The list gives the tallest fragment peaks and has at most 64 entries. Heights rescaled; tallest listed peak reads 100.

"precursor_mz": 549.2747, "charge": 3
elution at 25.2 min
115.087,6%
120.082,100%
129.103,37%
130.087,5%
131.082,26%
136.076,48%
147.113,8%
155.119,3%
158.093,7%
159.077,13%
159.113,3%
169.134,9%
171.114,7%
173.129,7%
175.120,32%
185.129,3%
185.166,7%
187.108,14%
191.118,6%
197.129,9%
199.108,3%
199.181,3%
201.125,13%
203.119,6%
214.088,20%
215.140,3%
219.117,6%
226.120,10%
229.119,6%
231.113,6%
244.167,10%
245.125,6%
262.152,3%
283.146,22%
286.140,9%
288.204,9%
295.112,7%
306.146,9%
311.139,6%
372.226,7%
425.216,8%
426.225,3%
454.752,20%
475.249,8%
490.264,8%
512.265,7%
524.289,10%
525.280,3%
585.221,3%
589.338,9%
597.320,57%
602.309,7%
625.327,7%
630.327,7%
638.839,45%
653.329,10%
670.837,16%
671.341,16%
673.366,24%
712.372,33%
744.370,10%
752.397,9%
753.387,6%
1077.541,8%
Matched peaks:
y1 +R	175.120
y2 +S	262.152
y3 +Y	425.216
y4 +V	524.289
y5 +E	653.329
y6 +V	752.397
y7^2 +R	454.752
y8^2 +D	512.265
y10^2 +VA	597.320
y11^2 +M[+15.9949]	670.837
y12^2 +F	744.370
b2 +SA	159.077
b3 +F	306.146
y1-17	158.093
y2-17	245.125
y9-17	1077.541
y11-64^2	638.839
y12-64^2	712.372
a2	131.082
internal-VA	171.114
internal-VE-28	201.125
internal-VE	229.119
internal-VAD	286.140
internal-FM[+15.9949]	295.112
imm(F)	120.082
imm(Y)	136.076
y11^2 13C	671.341
Rank 1: SAFM[+15.9949]VADRVEVYSR
Match probability: 99%
Modifications: oxidation on M4; Precursor mass error: +5.6 ppm; Explained intensity: 63%; Protein match: Heat shock protein 75 kDa, mitochondrial (TRAP1, Q12931); Position in protein: 207-220; Precursor neutral mass: 1644.802 Da; Cleavage: one end was not made by the enzyme; Order not shown by the fragments: S1-A2, V5-A6

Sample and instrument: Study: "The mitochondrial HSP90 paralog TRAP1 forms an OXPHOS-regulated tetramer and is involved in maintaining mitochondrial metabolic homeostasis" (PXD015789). The sample was obtained from Homo sapiens. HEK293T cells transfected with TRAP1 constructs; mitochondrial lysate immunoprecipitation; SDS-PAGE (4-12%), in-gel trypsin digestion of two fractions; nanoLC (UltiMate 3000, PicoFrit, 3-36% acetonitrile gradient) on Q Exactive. Conditions of this sample: strain: HEK293T; material: mitochondrial lysate pull-down; treatment: bait: TRAP1 wild type. Proteins were subjected to digestion with trypsin. For these measurements the instrument was Q Exactive and fragmentation was done by HCD.